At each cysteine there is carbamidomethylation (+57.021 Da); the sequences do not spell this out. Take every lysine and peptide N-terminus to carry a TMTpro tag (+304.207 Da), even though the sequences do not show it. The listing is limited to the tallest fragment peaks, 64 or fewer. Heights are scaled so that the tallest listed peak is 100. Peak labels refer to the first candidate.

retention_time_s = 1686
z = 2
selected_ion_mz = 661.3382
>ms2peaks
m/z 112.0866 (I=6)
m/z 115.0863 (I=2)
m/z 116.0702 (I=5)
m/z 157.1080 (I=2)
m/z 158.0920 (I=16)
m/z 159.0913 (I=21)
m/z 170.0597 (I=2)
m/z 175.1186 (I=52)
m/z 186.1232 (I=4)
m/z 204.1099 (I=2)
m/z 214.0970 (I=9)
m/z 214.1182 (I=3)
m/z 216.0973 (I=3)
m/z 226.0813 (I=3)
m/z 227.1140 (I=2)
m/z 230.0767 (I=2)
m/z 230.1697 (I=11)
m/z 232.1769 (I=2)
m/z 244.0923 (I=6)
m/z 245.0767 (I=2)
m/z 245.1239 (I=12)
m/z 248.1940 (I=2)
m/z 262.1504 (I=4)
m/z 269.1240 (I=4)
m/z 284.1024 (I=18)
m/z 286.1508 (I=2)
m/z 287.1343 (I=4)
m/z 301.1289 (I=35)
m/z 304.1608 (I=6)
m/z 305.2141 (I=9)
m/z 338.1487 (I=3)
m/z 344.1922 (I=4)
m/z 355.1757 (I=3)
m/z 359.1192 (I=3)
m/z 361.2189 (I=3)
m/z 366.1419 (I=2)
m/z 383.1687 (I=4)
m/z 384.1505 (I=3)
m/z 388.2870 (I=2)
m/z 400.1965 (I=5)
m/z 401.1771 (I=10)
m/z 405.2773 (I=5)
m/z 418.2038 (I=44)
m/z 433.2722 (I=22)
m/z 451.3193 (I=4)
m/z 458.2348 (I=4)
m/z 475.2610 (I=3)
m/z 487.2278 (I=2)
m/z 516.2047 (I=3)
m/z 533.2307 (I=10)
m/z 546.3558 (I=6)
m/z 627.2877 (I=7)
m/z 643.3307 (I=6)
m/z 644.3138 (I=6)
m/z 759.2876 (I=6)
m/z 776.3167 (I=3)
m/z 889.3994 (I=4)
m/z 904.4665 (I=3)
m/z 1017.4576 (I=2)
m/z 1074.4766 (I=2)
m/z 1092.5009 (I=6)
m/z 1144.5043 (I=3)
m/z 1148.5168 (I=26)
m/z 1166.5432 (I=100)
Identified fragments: 175.1186 y1, 304.1608 y2, 418.2038 y3, 533.2307 y4, 776.3167 y6, 889.3994 y7, 433.2722 b1, 546.3558 b2, 904.4665 b5, 157.1080 y1-H2O, 158.0920 y1-NH3, 286.1508 y2-H2O, 287.1343 y2-NH3, 400.1965 y3-H2O, 401.1771 y3-NH3, 516.2047 y4-NH3, 759.2876 y6-NH3, 405.2773 a1, 359.1192 int(NED), 112.0866 immonium R-NH3, 305.2141 intact tag
ID: QINEDNER
Confidence in the match: 99%
Modifications: only the fixed ones | Chemical formula: C47[13C]7H89N15[15N]2O21 | Calculated monoisotopic mass: 1320.6594 Da | Intensity explained: 38% | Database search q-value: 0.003 | Precursor neutral mass: 1320.662 Da

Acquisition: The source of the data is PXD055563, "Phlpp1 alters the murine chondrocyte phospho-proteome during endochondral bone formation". Sample from Mus musculus. Recorded for this sample: material: chondrocytes; extract: total protein (unenriched); fraction: 09. The digesting enzyme was trypsin. For these measurements the instrument was Orbitrap Fusion Lumos.